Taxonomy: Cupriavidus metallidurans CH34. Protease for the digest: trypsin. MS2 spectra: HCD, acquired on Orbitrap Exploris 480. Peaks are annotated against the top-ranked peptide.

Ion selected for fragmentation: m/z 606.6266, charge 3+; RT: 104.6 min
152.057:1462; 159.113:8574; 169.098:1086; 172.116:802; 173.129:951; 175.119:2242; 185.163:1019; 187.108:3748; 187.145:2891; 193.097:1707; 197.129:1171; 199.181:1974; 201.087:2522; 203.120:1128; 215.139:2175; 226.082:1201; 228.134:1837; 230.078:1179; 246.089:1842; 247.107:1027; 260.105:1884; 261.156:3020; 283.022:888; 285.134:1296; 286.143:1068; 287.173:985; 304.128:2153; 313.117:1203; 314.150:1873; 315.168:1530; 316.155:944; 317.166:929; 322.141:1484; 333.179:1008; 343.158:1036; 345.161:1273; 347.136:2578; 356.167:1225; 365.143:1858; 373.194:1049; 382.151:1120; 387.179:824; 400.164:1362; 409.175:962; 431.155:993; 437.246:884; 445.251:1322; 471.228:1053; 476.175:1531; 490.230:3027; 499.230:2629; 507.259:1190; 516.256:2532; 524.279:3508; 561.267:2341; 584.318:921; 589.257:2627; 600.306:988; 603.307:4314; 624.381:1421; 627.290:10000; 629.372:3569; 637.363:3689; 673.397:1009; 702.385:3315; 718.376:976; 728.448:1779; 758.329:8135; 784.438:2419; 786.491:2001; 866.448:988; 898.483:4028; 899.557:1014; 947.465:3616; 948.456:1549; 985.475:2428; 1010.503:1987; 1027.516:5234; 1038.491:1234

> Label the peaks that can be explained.
228.134,int IGG
261.156,y2
285.134,b2
314.150,b5^2
345.161,int GGMV
373.194,int QMI
382.151,b3-18
400.164,b3
490.230,y4
499.230,b4
603.307,y5
627.290,b5
702.385,y6
758.329,b6
947.465,y9
985.475,b9

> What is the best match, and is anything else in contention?
HFDVQMIGGMVLNDNK
How sure: 0.99

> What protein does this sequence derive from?
Protein translocase subunit SecA (secA, Q1LIN6), residues 83 to 98.

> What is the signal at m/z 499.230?
The signal at m/z 499.230 corresponds to b4, namely the first 4 residues (HFDV), charge 1+.

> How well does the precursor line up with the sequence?
Error in ppm: -1.1 (calculated m/z 606.6273).